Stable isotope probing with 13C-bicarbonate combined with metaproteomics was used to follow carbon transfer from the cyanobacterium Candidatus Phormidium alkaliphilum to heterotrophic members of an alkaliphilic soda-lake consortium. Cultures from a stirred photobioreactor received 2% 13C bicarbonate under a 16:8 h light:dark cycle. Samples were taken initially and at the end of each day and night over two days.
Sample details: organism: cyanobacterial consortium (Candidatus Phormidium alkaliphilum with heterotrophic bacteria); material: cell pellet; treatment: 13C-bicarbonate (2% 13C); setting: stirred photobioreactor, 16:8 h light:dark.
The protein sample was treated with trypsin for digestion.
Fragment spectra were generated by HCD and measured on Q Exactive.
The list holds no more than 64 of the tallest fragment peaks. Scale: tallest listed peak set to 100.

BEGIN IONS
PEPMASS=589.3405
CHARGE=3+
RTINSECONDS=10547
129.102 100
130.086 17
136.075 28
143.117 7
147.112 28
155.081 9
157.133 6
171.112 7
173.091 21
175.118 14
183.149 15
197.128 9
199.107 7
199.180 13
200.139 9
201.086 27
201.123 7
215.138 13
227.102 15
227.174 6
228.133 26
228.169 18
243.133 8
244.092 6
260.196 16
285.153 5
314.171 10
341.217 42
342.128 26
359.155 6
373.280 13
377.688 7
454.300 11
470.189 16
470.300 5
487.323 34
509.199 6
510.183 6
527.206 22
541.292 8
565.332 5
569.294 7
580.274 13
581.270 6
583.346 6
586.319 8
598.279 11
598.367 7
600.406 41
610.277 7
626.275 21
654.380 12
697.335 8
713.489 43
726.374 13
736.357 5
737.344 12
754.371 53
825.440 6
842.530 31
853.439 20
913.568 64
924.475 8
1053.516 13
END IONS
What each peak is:
m/z 129.102: y1-H2O
m/z 913.568: y8
m/z 754.371: b7
m/z 713.489: y6
m/z 341.217: internal LIN
m/z 600.406: y5
m/z 487.323: y4
m/z 842.530: y7
m/z 147.112: y1
m/z 201.086: internal AE
m/z 342.128: internal PED
m/z 228.133: internal IN
m/z 527.206: internal PEDQG
m/z 626.275: internal PEDQGV
m/z 173.091: internal AE-CO
m/z 853.439: b8
m/z 228.169: b2
m/z 130.086: y1-NH3
m/z 470.189: internal PEDQ
m/z 260.196: y2
m/z 227.102: internal PE
m/z 199.180: internal LI-CO
m/z 1053.516: b10
m/z 726.374: a7
m/z 215.138: internal EL-CO
m/z 373.280: y3
m/z 737.344: b7-NH3
m/z 454.300: internal LINL
m/z 314.171: internal AEL
m/z 200.139: internal IN-CO
m/z 197.128: internal VP
m/z 243.133: internal EL
m/z 541.292: a5
m/z 924.475: b9
m/z 569.294: b5
m/z 143.117: internal VA-CO
m/z 377.688: b7++
m/z 199.107: internal PE-CO
m/z 171.112: internal VA
m/z 244.092: internal DQ
m/z 825.440: a8
m/z 227.174: internal LI
m/z 736.357: b7-H2O
m/z 470.300: y4-NH3
m/z 285.153: b5++
Candidate sequences:
  KVPEDQGVAELINLIK - 0.99
Molecular formula: C79H136N20O25
Theoretical neutral mass: 1764.9985 Da
Share of listed intensity explained: 83%
Observed mass: 1765.000 Da
Residues the ladder does not order: K1-V2, P3-D5, Q6-G7